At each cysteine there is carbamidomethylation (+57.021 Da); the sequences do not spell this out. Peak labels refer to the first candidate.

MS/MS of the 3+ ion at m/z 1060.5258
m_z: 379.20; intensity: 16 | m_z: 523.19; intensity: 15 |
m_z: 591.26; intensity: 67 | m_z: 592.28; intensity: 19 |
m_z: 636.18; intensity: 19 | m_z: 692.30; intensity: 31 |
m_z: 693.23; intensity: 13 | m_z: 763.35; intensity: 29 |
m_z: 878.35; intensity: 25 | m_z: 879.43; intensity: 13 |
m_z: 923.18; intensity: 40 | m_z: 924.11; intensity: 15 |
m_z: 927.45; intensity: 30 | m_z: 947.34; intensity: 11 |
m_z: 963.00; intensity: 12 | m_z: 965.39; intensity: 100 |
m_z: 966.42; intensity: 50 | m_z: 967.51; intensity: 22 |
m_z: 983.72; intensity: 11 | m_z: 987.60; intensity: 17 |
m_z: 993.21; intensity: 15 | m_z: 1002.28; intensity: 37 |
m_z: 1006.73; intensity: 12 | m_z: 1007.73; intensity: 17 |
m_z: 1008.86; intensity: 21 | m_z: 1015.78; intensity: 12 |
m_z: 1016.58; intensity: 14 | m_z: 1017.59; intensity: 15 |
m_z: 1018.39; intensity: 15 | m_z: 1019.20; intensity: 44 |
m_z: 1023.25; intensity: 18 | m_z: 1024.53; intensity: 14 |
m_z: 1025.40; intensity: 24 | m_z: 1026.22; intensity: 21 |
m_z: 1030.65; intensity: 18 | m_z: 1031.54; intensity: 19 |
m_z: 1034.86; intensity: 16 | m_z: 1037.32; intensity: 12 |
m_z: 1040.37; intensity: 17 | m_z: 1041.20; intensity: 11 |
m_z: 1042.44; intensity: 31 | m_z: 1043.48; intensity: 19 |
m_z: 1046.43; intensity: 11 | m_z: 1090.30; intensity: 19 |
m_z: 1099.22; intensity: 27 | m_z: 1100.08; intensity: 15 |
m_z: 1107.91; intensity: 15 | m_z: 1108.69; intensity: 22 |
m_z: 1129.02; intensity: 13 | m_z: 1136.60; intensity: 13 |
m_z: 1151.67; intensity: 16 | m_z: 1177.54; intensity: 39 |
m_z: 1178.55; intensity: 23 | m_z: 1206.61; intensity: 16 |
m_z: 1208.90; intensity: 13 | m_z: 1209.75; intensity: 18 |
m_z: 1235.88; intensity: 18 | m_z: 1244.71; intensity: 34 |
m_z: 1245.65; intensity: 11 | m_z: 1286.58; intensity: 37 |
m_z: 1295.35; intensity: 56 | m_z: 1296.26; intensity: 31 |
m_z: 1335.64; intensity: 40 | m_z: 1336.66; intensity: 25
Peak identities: 379.20 y3, 591.26 y5, 692.30 y6, 763.35 y7, 878.35 y8, 965.39 y9, 1177.54 y11, 923.18 y17²⁺, 987.60 y18²⁺, 1023.25 y19²⁺, 1206.61 b12, 1335.64 b13, 1002.28 b19²⁺, 1151.67 b22²⁺, 1244.71 b24²⁺, 1295.35 b25²⁺, 947.34 y9-H2O, 1046.43 y10-H2O, 1099.22 b21-H2O²⁺, 592.28 y5 13C, 693.23 y6 13C, 879.43 y8 13C, 966.42 y9 13C, 1178.55 y11 13C, 1336.66 b13 13C
Hits:
#1 TKTISTTATTEAEPEVDNLLVSDATPDGFR	very likely, 90%
Chemical formula: C135H219N35O53; Monoisotopic mass: 3178.5517 Da; Precursor mass error: +1.2 ppm; Backbone bonds with an ion: 10 of 29; From protein: Isoform 2 of Tenascin (Tnc, Q80YX1-2); Location: 1426-1455; Taxon: Mus musculus

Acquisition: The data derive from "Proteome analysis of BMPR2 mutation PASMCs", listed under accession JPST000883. The sample derives from Mus musculus. The sample: material: pulmonary artery smooth muscle cells; genotype: BMPR2 mutant, PERK conditional knockout; treatment: hypoxia. Proteins were subjected to digestion with trypsin. Spectra were acquired on Orbitrap Fusion ETD. Fragment masses are of low resolution, good to about 0.5 m/z.